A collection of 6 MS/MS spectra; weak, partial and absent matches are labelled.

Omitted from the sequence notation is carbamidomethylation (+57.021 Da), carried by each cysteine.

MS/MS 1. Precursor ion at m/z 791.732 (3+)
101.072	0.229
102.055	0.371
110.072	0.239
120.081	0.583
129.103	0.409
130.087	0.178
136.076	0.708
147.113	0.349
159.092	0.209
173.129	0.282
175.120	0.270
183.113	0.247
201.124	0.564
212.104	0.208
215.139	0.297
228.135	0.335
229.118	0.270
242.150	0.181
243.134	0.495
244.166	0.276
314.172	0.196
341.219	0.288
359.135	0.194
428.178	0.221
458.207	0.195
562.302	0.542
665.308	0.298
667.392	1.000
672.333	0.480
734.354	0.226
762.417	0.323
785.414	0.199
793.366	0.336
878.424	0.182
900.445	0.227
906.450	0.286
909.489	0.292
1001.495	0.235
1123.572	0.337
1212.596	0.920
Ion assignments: {"101.072": "Imm-Q", "102.055": "Imm-E", "120.081": "Imm-F", "129.103": "y(1)-H2O", "130.087": "y(1)-NH3", "136.076": "Imm-Y", "147.113": "y(1)", "201.124": "y(2)-NH3", "212.104": "int. PN", "215.139": "a(2)", "228.135": "int. VQ", "229.118": "int. DI", "242.150": "int. QL", "243.134": "b(2)", "314.172": "b(3)", "341.219": "int. IVQ", "428.178": "int. PNTD", "672.333": "y(6)", "734.354": "b(6)", "785.414": "y(7)", "900.445": "y(8)", "1001.495": "y(9)", "1212.596": "y(11)"}
Assignment: IEAFCIVQLSPNTDIGYYAAK - probable
Calculated monoisotopic mass: 2372.1722 Da | Matched intensity: 60% | Bonds covered: 9 of 20 | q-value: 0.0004

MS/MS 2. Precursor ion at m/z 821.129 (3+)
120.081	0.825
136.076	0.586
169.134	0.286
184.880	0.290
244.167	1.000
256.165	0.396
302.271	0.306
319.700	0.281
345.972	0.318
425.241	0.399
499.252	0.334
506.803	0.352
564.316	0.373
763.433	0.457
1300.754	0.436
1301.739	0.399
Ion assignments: {"120.081": "Imm-F", "244.167": "y(2)", "425.241": "int. VPVE", "499.252": "b(5)", "564.316": "int. PPQIQ", "763.433": "y(7)", "1300.754": "y(12)"}
Assignment: LANEAPPQIQVPVEVLSTFALPK - uncertain

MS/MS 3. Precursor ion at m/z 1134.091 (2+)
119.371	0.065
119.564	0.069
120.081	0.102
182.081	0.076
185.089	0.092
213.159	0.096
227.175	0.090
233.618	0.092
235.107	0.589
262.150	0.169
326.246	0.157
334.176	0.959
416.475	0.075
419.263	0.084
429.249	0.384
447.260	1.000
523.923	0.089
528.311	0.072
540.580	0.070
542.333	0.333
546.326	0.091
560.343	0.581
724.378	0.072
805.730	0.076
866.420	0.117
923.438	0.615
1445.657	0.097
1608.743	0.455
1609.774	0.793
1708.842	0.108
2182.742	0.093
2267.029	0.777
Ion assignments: {"120.081": "Imm-F", "213.159": "int. VL", "227.175": "int. LL", "235.107": "b(2)", "326.246": "int. VLL", "334.176": "b(3)", "419.263": "a(4)", "429.249": "b(4)-H2O", "447.260": "b(4)", "542.333": "b(5)-H2O", "560.343": "b(5)", "866.420": "y(8)", "923.438": "y(9)"}
Assignment: SFVLLVPSTSDVVGPGSYDLSK - probable
Calculated monoisotopic mass: 2266.1733 Da | Matched intensity: 60% | Bonds covered: 6 of 21 | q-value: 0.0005

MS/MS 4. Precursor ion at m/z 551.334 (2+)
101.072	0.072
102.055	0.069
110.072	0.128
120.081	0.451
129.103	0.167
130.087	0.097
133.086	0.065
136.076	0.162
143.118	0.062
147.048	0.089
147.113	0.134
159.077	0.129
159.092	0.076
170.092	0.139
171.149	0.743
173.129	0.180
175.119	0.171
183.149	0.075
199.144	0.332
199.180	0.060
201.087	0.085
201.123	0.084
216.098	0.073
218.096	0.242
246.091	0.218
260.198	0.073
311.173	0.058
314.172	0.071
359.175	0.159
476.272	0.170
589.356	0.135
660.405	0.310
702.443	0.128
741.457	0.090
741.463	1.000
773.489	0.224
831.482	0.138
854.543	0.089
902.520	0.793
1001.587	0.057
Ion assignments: {"101.072": "a(2)", "175.119": "y(1)", "216.098": "b(3)", "311.173": "b(4)-H2O", "660.405": "y(6)", "773.489": "y(7)"}
Assignment: GASLLSSVLVR - probable
Calculated monoisotopic mass: 1100.6554 Da | Matched intensity: 12% | Bonds covered: 4 of 10 | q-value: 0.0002
Further peaks fit a co-eluting peptide: VVAEILSELK (2+), giving y(1) 147.113, b(2) 199.144, y(2) 260.198, y(4) 476.272, y(5) 589.356, y(6) 702.443, y(7) 831.482, y(8) 902.520, y(9) 1001.587

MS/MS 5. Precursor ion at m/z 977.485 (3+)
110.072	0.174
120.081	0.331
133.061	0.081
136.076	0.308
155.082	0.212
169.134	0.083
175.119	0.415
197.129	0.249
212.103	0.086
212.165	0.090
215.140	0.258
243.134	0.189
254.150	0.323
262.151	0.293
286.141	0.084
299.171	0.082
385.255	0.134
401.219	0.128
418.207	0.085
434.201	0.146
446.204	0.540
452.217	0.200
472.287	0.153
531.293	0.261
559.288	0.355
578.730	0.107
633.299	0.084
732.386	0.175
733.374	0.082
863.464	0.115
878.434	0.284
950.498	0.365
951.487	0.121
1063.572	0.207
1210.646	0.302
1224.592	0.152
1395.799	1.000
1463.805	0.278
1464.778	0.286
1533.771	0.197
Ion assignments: {"120.081": "Imm-F", "136.076": "Imm-Y", "175.119": "y(1)", "254.150": "int. VPG", "385.255": "y(3)", "401.219": "int. PGVF", "472.287": "y(4)", "732.386": "y(13)^2", "863.464": "y(7)", "950.498": "y(8)", "1063.572": "y(9)", "1210.646": "y(10)", "1463.805": "y(13)"}
Assignment: EGETDNPNSDPLVVPGVFISYDISPIR - probable
Calculated monoisotopic mass: 2929.4345 Da | Matched intensity: 36% | Bonds covered: 8 of 26 | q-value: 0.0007

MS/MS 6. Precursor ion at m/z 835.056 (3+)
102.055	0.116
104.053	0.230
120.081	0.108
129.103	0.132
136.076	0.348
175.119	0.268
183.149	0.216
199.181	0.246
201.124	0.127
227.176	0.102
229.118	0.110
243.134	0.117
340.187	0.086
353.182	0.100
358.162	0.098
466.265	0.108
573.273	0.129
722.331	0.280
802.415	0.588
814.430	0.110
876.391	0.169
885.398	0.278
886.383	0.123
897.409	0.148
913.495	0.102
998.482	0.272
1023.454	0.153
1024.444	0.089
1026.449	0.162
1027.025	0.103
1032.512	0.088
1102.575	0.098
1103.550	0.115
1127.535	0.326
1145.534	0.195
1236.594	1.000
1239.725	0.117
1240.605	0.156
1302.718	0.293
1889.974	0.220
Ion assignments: {"102.055": "Imm-E", "104.053": "Imm-M", "129.103": "y(1)-H2O", "136.076": "Imm-Y", "340.187": "int. PLE", "358.162": "int. LED", "897.409": "y(7)", "1023.454": "b(8)", "1026.449": "y(8)", "1236.594": "y(10)"}
Assignment: TYQCLLEDLMPLENDMYVQK - uncertain

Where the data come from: Sample origin: Trypanosoma brucei. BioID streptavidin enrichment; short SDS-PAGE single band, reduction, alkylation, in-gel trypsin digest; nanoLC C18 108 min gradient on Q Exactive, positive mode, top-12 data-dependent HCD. Peptides were generated by digestion with trypsin. The peptides were measured on Q Exactive. Fragment peaks have been charge-reduced to 1+ wherever their charge could be determined.